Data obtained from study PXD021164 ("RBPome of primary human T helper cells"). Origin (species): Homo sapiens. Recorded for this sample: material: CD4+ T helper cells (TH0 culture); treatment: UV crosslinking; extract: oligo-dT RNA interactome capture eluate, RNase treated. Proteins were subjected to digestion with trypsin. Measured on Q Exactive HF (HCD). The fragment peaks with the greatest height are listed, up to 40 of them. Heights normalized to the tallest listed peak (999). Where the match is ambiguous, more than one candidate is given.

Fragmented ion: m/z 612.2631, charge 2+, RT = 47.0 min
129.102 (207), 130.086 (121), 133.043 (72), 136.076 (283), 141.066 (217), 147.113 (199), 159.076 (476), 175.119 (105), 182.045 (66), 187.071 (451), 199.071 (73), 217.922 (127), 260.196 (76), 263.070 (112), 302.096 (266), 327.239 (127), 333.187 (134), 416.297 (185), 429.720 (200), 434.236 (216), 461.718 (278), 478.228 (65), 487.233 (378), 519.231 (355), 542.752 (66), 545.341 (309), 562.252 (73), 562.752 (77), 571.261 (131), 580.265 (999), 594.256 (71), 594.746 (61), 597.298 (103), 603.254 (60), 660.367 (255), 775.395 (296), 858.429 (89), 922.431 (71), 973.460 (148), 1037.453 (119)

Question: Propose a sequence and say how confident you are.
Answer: GEDM(ox)DDERLK
Confidence: 99%
Next best: n/a

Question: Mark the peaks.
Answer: parent-CH4SO++ (580.265); a2+ (159.076); b2+ (187.071); y8-CH4SO++ (487.233); y8++ (519.231); y4+ (545.341); y6+ (775.395); y7++ (461.718); b3+ (302.096); y5+ (660.367); y1-H2O+ (129.102); y7-CH4SO++ (429.720); y1+ (147.113); y3+ (416.297); y8-CH4SO+ (973.460); y1-NH3+ (130.086); y8+ (1037.453); int. DM(ox) (263.070); y7-CH4SO+ (858.429); y2+ (260.196); y7+ (922.431); parent-H2O++ (603.254)

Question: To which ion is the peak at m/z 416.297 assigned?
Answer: The signal at m/z 416.297 is annotated y3+: the last 3 residues (RLK), charge 1+.